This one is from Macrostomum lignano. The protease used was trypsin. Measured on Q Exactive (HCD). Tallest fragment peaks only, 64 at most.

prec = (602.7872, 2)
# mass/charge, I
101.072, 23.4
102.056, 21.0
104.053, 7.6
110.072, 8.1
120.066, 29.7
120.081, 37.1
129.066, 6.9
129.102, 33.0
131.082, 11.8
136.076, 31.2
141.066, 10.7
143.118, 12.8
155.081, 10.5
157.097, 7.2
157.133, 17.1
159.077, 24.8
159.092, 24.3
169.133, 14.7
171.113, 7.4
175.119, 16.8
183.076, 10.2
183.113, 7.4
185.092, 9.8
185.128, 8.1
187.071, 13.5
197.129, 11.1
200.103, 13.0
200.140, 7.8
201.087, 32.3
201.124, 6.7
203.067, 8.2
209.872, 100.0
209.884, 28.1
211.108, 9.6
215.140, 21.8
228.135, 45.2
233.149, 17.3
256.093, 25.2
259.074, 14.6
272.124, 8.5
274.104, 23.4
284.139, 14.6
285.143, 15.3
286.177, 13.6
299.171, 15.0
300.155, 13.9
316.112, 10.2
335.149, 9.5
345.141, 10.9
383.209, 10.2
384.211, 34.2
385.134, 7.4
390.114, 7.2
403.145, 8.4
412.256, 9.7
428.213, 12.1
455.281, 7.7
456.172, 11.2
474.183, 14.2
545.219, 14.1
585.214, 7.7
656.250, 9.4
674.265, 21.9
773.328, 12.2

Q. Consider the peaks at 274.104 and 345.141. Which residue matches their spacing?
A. They sit 71.037 apart, and that matches alanine (A) (residue mass 71.037).

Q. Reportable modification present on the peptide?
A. No, none.

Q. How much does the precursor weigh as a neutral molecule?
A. A neutral mass of 1203.560 Da follows from (m/z − 1.00728) × 2.

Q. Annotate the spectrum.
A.
101.072 immonium Q
102.056 y1-H2O
120.066 y1
131.082 a2
141.066 b2-H2O
159.077 b2
215.140 y2-H2O
233.149 y2
256.093 b3-H2O
272.124 internal-AEA
274.104 b3
286.177 y3-H2O
299.171 internal-VQA
300.155 internal-AEV
316.112 internal-DAE
345.141 b4
403.145 internal-SDAE
412.256 internal-VQAL
428.213 internal-AEVQ
456.172 b5-H2O
474.183 b5
545.219 b6
656.250 b7-H2O
674.265 b7
773.328 b8

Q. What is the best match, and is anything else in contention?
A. ASDAEAEVQALT
Confidence in the match: 0.99
Competing matches: none found